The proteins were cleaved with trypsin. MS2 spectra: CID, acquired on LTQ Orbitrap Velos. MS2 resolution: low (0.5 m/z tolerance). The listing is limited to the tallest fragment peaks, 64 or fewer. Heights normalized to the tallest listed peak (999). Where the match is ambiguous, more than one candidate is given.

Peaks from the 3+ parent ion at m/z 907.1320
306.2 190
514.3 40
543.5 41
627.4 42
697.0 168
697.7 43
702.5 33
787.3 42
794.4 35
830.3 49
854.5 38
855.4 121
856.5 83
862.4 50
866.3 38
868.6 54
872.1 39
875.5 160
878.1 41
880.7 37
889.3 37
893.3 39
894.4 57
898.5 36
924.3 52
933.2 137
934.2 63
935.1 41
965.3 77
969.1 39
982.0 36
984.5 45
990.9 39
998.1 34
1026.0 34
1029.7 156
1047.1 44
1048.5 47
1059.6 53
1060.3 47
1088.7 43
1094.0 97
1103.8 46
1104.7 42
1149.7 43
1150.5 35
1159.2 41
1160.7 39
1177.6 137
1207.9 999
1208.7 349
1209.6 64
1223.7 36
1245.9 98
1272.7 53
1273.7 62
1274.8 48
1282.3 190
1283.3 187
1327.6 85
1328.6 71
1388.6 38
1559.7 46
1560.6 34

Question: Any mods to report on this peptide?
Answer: Yes, it bears a TMT 6/10/11-plex tag on the N-terminus, N-ethylmaleimide on C7 and a TMT 6/10/11-plex tag on K9.

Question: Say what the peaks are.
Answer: 306.2 = y(2) +MR; 697.0 = y(9)^2; 868.6 = y(11)^2 +C[Nethylmaleimide]D; 933.2 = y(12)^2 +E; 1047.1 = y(14)^2 +LD; 514.3 = b(2) +[TMT6plex]-HF; 627.4 = b(3) +I; 855.4 = b(5) +LD; 984.5 = b(6) +E; 1327.6 = b(8) +C[Nethylmaleimide]D; 1029.7 = b(12)^2; 1094.0 = b(13)^2 +Q; 1207.9 = b(15)^2 +LD; 856.5 = b(5) 13C; 1328.6 = b(8) 13C

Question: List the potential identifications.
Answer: [TMT6plex]-HFILDEC[Nethylmaleimide]DK[TMT6plex]MLEQLDMR [firm, 99%]